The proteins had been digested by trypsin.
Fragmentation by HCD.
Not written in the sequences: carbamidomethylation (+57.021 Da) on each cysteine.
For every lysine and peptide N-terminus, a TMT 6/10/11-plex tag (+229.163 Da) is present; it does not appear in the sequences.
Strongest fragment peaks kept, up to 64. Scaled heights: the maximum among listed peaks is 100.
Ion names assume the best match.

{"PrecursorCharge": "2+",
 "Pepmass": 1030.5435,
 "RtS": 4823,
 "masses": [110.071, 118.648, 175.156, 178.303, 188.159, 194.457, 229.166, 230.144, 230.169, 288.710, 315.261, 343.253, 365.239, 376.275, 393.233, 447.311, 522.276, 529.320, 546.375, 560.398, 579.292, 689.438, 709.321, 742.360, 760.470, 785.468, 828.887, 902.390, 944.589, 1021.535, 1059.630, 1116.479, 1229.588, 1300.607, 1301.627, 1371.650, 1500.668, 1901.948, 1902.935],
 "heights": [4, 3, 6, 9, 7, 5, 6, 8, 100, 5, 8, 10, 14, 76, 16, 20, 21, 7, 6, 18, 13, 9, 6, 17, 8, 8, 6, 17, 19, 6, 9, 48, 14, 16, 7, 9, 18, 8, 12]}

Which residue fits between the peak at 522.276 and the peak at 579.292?
A gap of 57.016 fits glycine (G), residue mass 57.021.

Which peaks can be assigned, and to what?
230.169 (whole tag), 365.239 (a1), 376.275 (y1), 393.233 (b1), 447.311 (y2), 522.276 (b2), 560.398 (y3), 579.292 (b3), 689.438 (y4), 742.360 (b4), 760.470 (y5), 902.390 (b5), 944.589 (y7), 1021.535 (p-H2O++), 1059.630 (y8), 1116.479 (b7), 1229.588 (b8), 1300.607 (b9), 1371.650 (b10), 1500.668 (b11)

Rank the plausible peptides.
1. YEGYCVDLAAEIAK (prob. 99%)

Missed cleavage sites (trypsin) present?
No missed cleavages.

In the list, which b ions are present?
b1, b2, b3, b4, b5, b7, b8, b9, b10 and b11.

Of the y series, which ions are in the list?
y1, y2, y3, y4, y5, y7 and y8.

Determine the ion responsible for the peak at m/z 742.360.
That's b4 at m/z 742.360, in other words the first 4 residues (YEGY), charge 1+.